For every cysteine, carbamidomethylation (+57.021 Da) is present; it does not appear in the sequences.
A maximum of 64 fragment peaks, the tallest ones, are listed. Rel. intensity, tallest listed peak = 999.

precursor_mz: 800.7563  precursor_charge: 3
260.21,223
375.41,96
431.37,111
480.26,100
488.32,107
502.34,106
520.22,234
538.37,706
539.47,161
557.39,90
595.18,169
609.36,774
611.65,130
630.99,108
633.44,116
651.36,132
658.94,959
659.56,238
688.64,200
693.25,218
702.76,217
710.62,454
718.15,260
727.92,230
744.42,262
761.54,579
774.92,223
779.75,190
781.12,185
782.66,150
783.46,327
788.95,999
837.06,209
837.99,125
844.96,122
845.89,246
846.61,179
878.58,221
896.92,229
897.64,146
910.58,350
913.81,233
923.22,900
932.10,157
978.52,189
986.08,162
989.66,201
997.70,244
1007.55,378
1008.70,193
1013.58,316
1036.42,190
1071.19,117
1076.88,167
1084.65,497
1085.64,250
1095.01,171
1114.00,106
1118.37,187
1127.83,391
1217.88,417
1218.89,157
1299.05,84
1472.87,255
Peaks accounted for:
y2: 260.21
y3: 375.41
b4: 431.37
b5: 488.32
y4: 538.37
y4 isotope: 539.47
b6-H2O: 557.39
y5: 609.36
b13^2+: 658.94
y13-H2O^2+: 688.64
b14^2+: 702.76
y6: 710.62
b17-H2O^2+: 837.06
b17^2+: 845.89
b9: 878.58
y8: 910.58
y17^2+: 913.81
b19-H2O^2+: 923.22
b19^2+: 932.10
b10-H2O: 989.66
y9: 997.70
b10: 1007.55
b10 isotope: 1008.70
b20^2+: 1013.58
b21^2+: 1071.19
y10: 1084.65
y10 isotope: 1085.64
y21^2+: 1095.01
b22^2+: 1127.83
b15-H2O: 1472.87
Putative peptide: LVFAGSTTTEPIVSSLSTAYDIK [99%]
Calculated mass: 2399.2472 Da
Mass error: -0.0 ppm
Share of listed intensity explained: 56%
Backbone bonds with an ion: 15 of 22
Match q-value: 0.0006
Protein match: Methionine import ATP-binding protein MetN 2 (metN2, Q99VG8)
Protein's organism: Staphylococcus aureus
Neutral mass: 2399.247 Da
Residues the ladder does not order: L1-V2, F3-A4, P11-V13, L16-S17

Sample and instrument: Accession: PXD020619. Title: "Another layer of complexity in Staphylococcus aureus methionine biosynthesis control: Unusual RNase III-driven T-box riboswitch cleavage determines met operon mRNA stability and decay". The analysed material came from Staphylococcus aureus subsp. aureus str. Newman. The sample: strain: Newman; material: cells; medium: chemically defined medium without methionine; treatment: methionine addition after methionine deprivation; dose: 10 mM methionine. Proteolysis: trypsin. The fragment scans are low resolution (about ±0.5 m/z).